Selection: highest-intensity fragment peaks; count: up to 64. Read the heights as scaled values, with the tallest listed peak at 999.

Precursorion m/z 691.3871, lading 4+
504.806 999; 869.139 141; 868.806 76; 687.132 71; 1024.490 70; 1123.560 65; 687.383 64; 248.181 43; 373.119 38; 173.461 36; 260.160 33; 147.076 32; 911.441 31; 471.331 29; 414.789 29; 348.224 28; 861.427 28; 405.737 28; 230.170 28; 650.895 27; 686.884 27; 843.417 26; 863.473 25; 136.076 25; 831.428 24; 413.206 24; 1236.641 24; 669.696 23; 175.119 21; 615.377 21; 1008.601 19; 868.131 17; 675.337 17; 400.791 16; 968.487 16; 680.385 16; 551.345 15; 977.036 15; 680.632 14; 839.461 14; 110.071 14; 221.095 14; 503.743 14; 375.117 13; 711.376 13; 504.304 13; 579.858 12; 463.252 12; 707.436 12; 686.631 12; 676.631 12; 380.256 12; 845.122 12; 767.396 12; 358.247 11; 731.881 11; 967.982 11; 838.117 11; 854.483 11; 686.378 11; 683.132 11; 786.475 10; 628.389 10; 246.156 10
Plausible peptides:
  (tmt)-K(tmt)QLLC(cam)GAAIGTHEDDK(tmt)YR (confidence 0.99)
Precursor mass error: +1.4 ppm
Share of listed intensity explained: 25%
Protein's organism: Homo sapiens
Neutral mass: 2761.519 Da
Order not shown by the fragments: K1-Q2, G10-T11, H12-E13, K16-Y17
Assignments:
- 175.119: y_1
- 348.224: y_3(2+)
- 405.737: y_4(2+)
- 463.252: y_5(2+)
- 675.337: y_9(2+)
- 731.881: y_10(2+)
- 767.396: y_11(2+)
- 831.428: y_13(2+)
- 911.441: y_14(2+)
- 967.982: y_15(2+)
- 358.247: b_2(2+)
- 414.789: b_3(2+)
- 471.331: b_4(2+)
- 551.345: b_5(2+)
- 579.858: b_6(2+)
- 615.377: b_7(2+)
- 650.895: b_8(2+)
- 707.436: b_9(2+)
- 786.475: b_11(2+)
- 977.036: b_14(2+)
- 863.473: b_17(3+)
- 686.884: precursor-H2O(4+)
- 687.132: precursor-NH3(4+)
- 110.071: H immonium
- 136.076: Y immonium
- 230.170: cleaved tag
- 687.383: precursor-NH3(4+) iso1
- 968.487: y_15(2+) iso1

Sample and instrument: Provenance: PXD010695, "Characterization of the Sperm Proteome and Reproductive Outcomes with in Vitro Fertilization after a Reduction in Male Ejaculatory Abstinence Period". The sample originates from Homo sapiens. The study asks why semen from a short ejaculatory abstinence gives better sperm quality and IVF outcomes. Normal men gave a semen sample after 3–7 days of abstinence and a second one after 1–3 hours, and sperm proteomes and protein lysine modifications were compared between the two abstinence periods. Conditions of this sample: material: sperm from semen; clinical group: normal. Cleaved with trypsin. Fragment spectra were generated by HCD and measured on Orbitrap Fusion.